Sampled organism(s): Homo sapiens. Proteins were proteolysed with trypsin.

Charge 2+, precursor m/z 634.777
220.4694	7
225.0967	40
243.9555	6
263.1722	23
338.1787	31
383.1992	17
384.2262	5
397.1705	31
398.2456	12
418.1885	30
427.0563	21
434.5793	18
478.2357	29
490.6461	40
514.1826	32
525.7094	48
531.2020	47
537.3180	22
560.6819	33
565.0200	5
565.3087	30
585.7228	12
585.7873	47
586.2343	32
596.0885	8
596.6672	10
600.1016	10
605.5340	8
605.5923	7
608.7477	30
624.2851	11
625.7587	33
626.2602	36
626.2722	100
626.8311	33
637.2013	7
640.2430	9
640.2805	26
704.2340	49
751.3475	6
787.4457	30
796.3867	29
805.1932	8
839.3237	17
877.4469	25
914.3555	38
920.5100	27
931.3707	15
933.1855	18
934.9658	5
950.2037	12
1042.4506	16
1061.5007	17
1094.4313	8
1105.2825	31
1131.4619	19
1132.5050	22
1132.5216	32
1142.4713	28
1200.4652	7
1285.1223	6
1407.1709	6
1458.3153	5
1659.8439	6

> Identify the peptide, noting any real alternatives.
{"HSLNIGDY(ph)NR": "99%"}

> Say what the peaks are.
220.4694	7 ?
225.0967	40 b2
243.9555	6 ?
263.1722	23 ?
338.1787	31 b3
383.1992	17 ?
384.2262	5 ?
397.1705	31 ?
398.2456	12 ?
418.1885	30 ?
427.0563	21 ?
434.5793	18 ?
478.2357	29 ?
490.6461	40 ?
514.1826	32 ?
525.7094	48 ?
531.2020	47 ?
537.3180	22 ?
560.6819	33 ?
565.0200	5 ?
565.3087	30 b5
585.7228	12 ?
585.7873	47 precursor-H3PO4^2+
586.2343	32 ?
596.0885	8 ?
596.6672	10 ?
600.1016	10 ?
605.5340	8 ?
605.5923	7 ?
608.7477	30 ?
624.2851	11 ?
625.7587	33 precursor-H2O^2+
626.2602	36 precursor-NH3^2+
626.2722	100 ?
626.8311	33 ?
637.2013	7 ?
640.2430	9 ?
640.2805	26 ?
704.2340	49 y5
751.3475	6 ?
787.4457	30 ?
796.3867	29 ?
805.1932	8 ?
839.3237	17 ?
877.4469	25 ?
914.3555	38 y7-NH3
920.5100	27 ?
931.3707	15 y7
933.1855	18 ?
934.9658	5 ?
950.2037	12 ?
1042.4506	16 ?
1061.5007	17 ?
1094.4313	8 b9
1105.2825	31 ?
1131.4619	19 y9
1132.5050	22 ?
1132.5216	32 ?
1142.4713	28 ?
1200.4652	7 ?
1285.1223	6 ?
1407.1709	6 ?
1458.3153	5 ?
1659.8439	6 ?